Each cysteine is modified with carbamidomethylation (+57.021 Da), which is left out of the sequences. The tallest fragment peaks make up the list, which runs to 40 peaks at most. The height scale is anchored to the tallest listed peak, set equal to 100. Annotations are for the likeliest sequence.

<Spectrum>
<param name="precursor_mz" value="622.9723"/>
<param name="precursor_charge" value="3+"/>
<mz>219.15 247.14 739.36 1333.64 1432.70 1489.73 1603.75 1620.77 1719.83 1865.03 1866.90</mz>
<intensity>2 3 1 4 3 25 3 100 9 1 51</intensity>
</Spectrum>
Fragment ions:
739.36  y6
1333.64  y10
1432.70  y11 +V
1489.73  y12 +G
1620.77  y13 +M
1719.83  y14 +V
247.14  b2 +FV
1603.75  y13-NH3
219.15  a2
1866.90  precursor
Ranked matches:
#1 FVMGVNHEK(+86.04)YDNSLK - low
Precursor neutral mass: 1865.895 Da

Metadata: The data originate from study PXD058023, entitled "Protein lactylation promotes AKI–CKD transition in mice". Taxonomy: Mus musculus. Sample conditions: material: kidney. The digestion used trypsin. The instrument used was timsTOF Pro. Peaks come from MaxQuant's processed lists, in which most multiply charged fragments are given as 1+.